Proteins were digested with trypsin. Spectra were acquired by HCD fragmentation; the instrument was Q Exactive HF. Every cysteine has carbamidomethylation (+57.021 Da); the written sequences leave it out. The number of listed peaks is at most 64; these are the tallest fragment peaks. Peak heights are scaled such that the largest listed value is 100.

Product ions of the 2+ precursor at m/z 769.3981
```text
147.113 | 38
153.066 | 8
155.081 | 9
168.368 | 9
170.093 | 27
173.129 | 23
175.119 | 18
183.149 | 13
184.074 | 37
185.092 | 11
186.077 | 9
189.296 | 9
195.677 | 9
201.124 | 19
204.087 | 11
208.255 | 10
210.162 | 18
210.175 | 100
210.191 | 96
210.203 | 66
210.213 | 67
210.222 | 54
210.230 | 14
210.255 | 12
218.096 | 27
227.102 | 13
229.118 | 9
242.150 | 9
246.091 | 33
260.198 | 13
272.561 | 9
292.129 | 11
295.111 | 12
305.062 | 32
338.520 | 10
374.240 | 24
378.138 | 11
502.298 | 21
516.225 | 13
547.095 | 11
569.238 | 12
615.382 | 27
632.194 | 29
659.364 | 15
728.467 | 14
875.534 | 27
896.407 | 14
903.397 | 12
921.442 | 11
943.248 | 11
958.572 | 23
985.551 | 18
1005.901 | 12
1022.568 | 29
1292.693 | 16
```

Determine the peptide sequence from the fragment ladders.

The precursor ion at m/z 769.3981 carries charge 2+, so its neutral mass is 1536.782 Da.

y series read C-terminus first; origin at water plus a proton (19.018):
y1 147.113: +128.095 = K
y2 260.198: +113.085 = L/I
y3 374.240: +114.042 = N
y4 502.298: +128.058 = Q
y5 615.382: +113.084 = L/I
y6 728.467: +113.085 = L/I
y7 875.534: +147.067 = F
y8 1022.568: +147.034 = M(+15.99)
y 1292.693: +270.125 = a gap (could be N + R, in either order)
Last y -> MH+ (whole peptide): 245.10 = a gap (could be M + N, in either order)

From the N-terminus, the b series, with one proton (1.007) as its origin:
b2 246.091: +245.084 = a gap (could be M + N, in either order)
b 516.225: +270.134 = a gap (could be N + R, in either order)

Combined: [gap 245.084][gap 270.134]M(+15.99)FLLQNLK. These steps give only the mass of each gap. L is written for L/I.

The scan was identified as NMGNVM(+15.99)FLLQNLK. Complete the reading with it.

245.084 Da is NM, whose residues add up to 245.083.
270.134 Da is GNV, whose residues add up to 270.133.
Calculated mass 1536.779 Da; observed 1536.782 Da.

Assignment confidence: 0.99
Annotated peaks: y_1 147.113; y_2 260.198; y_3 374.240; y_4 502.298; y_5 615.382; y_6 728.467; y_7 875.534; y_8 1022.568; y_11 1292.693; b_2 246.091; b_5 516.225; y_8-CH4SO 958.572; a_2 218.096